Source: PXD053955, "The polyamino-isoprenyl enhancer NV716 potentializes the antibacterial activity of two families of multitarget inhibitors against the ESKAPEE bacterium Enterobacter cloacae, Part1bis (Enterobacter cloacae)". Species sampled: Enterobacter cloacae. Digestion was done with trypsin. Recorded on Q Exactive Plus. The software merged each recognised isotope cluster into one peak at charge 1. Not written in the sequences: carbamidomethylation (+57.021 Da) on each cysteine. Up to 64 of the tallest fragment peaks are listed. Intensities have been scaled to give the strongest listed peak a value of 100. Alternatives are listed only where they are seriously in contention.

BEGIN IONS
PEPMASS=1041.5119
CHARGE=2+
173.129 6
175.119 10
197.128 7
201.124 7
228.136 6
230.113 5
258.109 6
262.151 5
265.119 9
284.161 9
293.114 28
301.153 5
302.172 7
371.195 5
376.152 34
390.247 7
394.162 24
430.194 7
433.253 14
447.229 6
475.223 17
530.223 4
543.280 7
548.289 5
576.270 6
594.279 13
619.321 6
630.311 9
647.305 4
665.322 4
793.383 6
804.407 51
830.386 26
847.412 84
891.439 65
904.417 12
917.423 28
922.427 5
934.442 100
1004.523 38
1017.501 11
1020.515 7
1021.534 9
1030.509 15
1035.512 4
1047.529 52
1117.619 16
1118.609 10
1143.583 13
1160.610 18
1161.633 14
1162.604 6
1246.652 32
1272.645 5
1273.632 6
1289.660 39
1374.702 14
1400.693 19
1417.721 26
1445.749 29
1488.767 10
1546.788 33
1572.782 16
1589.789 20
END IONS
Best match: YETVTAQELLSPMADK[Carbamyl]SR (fairly high)
Formula: C88H144N24O32S | Mass error: -0.3 ppm | Share of listed intensity explained: 66% | Bonds covered: 15 of 17 | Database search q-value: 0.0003 | Measured neutral mass: 2081.009 Da | Order not shown by the fragments: Y1-E2, P12-M13
Marked peaks: y1 = 175.119; y2 = 262.151; y3 = 433.253; y4 = 548.289; y5 = 619.321; y7 = 847.412; y8 = 934.442; y9 = 1047.529; y10 = 1160.610; y11 = 1289.660; y12 = 1417.721; y13 = 1488.767; y14 = 1589.789; b2 = 293.114; b3 = 394.162; b5 = 594.279; b6 = 665.322; b7 = 793.383; b8 = 922.427; b9 = 1035.512; y7-NH3 = 830.386; y8-NH3 = 917.423; y9-NH3 = 1030.509; y10-NH3 = 1143.583; y11-NH3 = 1272.645; y12-NH3 = 1400.693; y14-NH3 = 1572.782; b3-H2O = 376.152; b4-H2O = 475.223; b5-H2O = 576.270; b6-H2O = 647.305; b8-H2O = 904.417; b9-H2O = 1017.501; a2 = 265.119; int TV-CO = 173.129; int TV = 201.124; int QE-CO = 230.113; int QE = 258.109; int TVT-H2O = 284.161; int TAQ = 301.153; int TVT = 302.172; int QEL = 371.195; int TAQE = 430.194